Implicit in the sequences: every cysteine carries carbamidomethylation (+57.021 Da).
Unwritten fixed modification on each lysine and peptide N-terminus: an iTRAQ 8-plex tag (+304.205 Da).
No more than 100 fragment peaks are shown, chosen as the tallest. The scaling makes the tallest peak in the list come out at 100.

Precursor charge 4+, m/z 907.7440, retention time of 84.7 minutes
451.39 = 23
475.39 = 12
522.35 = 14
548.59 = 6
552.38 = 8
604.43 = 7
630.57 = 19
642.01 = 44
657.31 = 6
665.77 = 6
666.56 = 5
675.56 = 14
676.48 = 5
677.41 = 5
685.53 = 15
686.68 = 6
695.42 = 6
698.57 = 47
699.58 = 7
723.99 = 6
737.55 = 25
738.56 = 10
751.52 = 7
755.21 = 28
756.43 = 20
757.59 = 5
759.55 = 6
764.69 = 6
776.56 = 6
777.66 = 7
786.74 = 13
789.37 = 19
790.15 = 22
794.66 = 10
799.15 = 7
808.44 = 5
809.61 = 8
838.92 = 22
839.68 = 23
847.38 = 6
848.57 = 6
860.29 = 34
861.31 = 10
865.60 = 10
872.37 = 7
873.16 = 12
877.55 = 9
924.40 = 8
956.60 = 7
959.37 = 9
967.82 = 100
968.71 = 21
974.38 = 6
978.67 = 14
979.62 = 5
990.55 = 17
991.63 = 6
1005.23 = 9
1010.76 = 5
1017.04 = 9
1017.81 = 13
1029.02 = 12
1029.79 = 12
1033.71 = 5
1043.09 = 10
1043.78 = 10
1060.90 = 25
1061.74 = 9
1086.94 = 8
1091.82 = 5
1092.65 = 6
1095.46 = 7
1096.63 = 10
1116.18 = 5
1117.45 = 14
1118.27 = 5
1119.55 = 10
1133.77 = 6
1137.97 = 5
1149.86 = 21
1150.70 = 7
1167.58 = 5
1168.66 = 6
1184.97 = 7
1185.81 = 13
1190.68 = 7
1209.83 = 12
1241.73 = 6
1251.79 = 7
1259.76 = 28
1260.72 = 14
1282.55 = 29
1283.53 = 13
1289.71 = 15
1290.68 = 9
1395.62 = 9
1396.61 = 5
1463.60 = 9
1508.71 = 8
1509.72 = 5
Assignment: AVEM[Oxidation]SEEADILSVSQFQLAPAILQGQTK
ID confidence: 0.90
Chemical formula: C145[13C]14H263N39[15N]2O52S
Mass error: +3.9 ppm
Bonds covered: 21 of 27
Source protein: CDK5 regulatory subunit-associated protein 3 (Cdk5rap3, Q9JLH7)
Residues: 366-393
Measured neutral mass: 3626.947 Da
Order not fixed by the main ion series: A1-V2, S5-E7, Q17-L18, P20-A21, G25-Q26
What each peak is:
- 967.82: y_15(2+)
- 698.57: b_10(2+)
- 642.01: b_9(2+)
- 860.29: y_13(2+)
- 1282.55: b_9
- 1259.76: y_9
- 737.55: y_4
- 1060.90: y_17(2+)
- 451.39: y_1
- 1149.86: b_18(2+)
- 630.57: y_9(2+)
- 978.67: y_6
- 1117.45: y_18(2+)
- 1260.72: y_9+i
- 786.74: y_12(2+)
- 1283.53: b_9+i
- 1029.02: b_16(2+)
- 475.39: b_2
- 865.60: y_5
- 738.56: y_4+i
- 1096.63: b_7
- 1017.04: y_16(2+)
- 1508.71: b_11
- 924.40: y_14(2+)
- 552.38: y_2
- 751.52: b_4
- 604.43: b_3
- 1241.73: y_9-H2O
- 1091.82: y_7
- 979.62: y_6+i
- 1167.58: b_8
- 1509.72: b_11+i

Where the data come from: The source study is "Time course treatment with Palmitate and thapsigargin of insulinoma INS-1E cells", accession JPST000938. The sample was taken from Rattus rattus. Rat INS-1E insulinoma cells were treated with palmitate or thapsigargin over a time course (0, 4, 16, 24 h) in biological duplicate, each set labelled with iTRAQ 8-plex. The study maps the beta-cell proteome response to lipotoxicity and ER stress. Sample conditions: material: INS-1E insulinoma cells; strain: INS-1E. The digesting enzyme was trypsin. Instrument: LTQ Orbitrap Velos, CID. MS2 resolution: low (0.5 m/z tolerance).